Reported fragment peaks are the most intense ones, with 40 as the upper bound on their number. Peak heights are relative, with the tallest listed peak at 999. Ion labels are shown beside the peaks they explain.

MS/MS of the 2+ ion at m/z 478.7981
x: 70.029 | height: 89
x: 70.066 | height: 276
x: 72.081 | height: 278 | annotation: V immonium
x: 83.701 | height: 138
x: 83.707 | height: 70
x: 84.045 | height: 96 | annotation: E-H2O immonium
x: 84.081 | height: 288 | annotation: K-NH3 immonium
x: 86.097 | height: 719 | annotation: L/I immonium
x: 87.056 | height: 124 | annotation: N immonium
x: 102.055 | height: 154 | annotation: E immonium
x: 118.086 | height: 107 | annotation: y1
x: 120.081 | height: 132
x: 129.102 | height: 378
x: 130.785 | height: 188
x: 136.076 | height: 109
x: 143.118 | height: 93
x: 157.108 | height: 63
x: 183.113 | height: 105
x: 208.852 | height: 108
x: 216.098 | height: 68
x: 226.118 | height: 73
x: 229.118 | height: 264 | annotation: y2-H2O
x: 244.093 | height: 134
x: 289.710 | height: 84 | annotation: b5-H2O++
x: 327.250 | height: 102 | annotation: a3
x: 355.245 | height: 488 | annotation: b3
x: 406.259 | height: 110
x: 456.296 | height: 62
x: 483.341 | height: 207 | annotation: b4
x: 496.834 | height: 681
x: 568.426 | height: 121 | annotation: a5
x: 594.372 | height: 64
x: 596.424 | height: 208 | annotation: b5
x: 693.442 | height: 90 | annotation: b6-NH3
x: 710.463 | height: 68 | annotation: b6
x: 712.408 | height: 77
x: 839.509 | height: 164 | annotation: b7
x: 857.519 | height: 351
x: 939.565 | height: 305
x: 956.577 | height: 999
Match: RVVKLNEV
Certainty: almost certain, 99%
Elemental formula: C42H77N13O12 | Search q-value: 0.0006 | From protein: S-adenosylhomocysteine hydrolase-like protein 1 (AHCYL1, O43865) | Observed mass: 955.582 Da | Order not fixed by the main ion series: R1-V3

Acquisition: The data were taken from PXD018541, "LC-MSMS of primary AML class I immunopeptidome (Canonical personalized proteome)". Taxon: Homo sapiens. Recorded for this sample: material: leukemic blasts; clinical group: acute myeloid leukemia; extract: MHC class I peptides. Measurement was carried out with no protease digestion. MS instrument: Q Exactive HF.